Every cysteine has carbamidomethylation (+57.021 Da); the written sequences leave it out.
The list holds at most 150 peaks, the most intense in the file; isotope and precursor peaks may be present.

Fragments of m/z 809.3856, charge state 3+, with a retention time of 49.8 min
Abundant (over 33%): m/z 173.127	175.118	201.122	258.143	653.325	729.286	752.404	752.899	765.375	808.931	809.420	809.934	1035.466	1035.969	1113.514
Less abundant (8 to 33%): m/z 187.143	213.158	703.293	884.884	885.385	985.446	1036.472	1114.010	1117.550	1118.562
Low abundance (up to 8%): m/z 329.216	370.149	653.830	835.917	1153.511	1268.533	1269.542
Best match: SLGVTTVYVTHDQTEALTM[+31.9898]GDR [very weak]
Observed mass: 2425.135 Da
Peak identities: 173.127 a2 | 175.118 y1 | 201.122 b2 | 258.143 b3 | 703.293 y12(2+) | 884.884 y15(2+) | 885.385 y15(2+) 13C | 1035.466 y18(2+) | 1035.969 y18(2+) 13C | 1036.472 y18(2+) 13C2 | 1113.514 y20(2+) | 1114.010 y20(2+) 13C | 1153.511 y10 | 1268.533 y11 | 1269.542 y11 13C

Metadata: Digestion: trypsin. The mass spectrometer used for acquisition was Q Exactive.